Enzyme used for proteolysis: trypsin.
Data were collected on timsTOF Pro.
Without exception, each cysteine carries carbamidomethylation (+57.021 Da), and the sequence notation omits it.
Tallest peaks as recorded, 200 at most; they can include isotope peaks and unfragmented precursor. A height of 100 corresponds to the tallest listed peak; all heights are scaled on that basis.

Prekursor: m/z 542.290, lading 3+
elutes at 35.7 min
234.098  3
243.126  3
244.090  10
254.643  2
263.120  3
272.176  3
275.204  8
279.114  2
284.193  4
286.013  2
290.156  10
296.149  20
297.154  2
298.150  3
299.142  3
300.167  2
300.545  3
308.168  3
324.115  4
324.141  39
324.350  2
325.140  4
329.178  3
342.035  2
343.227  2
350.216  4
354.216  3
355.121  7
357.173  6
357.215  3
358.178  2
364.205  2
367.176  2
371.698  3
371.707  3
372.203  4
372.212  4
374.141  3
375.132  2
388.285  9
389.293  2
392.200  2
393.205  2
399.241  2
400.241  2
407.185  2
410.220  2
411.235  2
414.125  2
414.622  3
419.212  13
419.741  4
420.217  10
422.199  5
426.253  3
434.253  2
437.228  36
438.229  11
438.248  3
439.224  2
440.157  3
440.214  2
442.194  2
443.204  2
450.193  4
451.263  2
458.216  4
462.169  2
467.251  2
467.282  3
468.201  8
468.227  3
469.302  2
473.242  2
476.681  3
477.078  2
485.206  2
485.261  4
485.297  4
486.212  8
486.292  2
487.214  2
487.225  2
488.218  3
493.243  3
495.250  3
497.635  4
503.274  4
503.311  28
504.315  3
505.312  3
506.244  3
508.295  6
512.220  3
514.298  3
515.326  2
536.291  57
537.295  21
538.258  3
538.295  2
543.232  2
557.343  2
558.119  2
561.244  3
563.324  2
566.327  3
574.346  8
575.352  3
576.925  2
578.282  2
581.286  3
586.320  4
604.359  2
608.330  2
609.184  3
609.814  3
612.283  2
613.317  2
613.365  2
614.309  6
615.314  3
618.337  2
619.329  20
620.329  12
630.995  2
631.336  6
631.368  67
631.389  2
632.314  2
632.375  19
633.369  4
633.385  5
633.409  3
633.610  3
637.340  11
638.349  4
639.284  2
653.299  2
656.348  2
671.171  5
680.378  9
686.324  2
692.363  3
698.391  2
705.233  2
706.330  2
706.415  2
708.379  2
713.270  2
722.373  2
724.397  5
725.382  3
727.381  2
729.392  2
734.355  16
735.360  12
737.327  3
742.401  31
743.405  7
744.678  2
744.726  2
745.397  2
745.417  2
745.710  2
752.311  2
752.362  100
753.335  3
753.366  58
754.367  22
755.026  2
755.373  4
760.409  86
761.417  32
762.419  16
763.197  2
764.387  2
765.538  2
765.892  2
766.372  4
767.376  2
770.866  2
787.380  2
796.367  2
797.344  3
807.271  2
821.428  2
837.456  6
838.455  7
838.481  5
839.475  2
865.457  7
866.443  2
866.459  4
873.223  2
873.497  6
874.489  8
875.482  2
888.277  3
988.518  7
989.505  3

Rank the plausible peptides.
- HWLVTDIEGADLKK (prob. 0.99)

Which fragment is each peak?
m/z 244.090: internal-GAD
m/z 275.204: y2
m/z 296.149: a2
m/z 297.154: a2 M+1
m/z 300.167: internal-WL
m/z 324.141: b2
m/z 357.173: internal-GADL
m/z 358.178: internal-GADL M+1
m/z 371.707: y7-H2O(2+)
m/z 388.285: y3
m/z 419.212: b3-H2O
m/z 437.228: b3
m/z 438.229: b3 M+1
m/z 485.297: y4-H2O
m/z 503.311: y4
m/z 504.315: y4 M+1
m/z 508.295: a4
m/z 536.291: b4
m/z 537.295: b4 M+1
m/z 538.295: b4 M+2
m/z 574.346: y5
m/z 575.352: y5 M+1
m/z 613.365: y6-H2O
m/z 619.329: b5-H2O
m/z 620.329: b5-H2O M+1
m/z 631.368: y6
m/z 632.375: y6 M+1
m/z 637.340: b5
m/z 638.349: b5 M+1
m/z 734.355: b6-H2O
m/z 735.360: b6-H2O M+1
m/z 742.401: y7-H2O
m/z 743.405: y7-H2O M+1
m/z 752.362: b6
m/z 753.366: b6 M+1
m/z 754.367: b6 M+2
m/z 755.373: b6 M+3
m/z 760.409: y7
m/z 761.417: y7 M+1
m/z 762.419: y7 M+2
m/z 873.497: y8
m/z 988.518: y9